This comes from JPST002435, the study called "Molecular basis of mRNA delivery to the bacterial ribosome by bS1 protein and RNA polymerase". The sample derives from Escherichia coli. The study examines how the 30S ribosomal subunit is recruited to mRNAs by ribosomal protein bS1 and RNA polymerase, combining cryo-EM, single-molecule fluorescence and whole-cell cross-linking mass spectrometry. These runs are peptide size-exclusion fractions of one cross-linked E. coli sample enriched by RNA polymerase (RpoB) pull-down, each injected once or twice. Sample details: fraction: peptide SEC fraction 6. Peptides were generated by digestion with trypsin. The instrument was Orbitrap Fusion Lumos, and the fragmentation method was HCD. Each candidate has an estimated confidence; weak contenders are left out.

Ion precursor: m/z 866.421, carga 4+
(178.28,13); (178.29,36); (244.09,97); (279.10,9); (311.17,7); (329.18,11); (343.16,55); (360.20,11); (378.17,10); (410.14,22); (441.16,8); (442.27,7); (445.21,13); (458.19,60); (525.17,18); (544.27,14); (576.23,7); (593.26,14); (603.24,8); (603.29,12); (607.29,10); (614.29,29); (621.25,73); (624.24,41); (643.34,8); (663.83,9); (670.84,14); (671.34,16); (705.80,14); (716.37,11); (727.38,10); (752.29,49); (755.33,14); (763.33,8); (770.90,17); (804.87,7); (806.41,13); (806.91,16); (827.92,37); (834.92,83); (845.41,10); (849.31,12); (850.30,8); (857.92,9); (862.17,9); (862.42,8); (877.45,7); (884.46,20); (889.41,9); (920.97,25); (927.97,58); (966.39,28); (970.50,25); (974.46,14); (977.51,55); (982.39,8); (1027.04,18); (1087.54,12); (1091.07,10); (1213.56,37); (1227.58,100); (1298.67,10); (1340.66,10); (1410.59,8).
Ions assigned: -
Peptide call: none found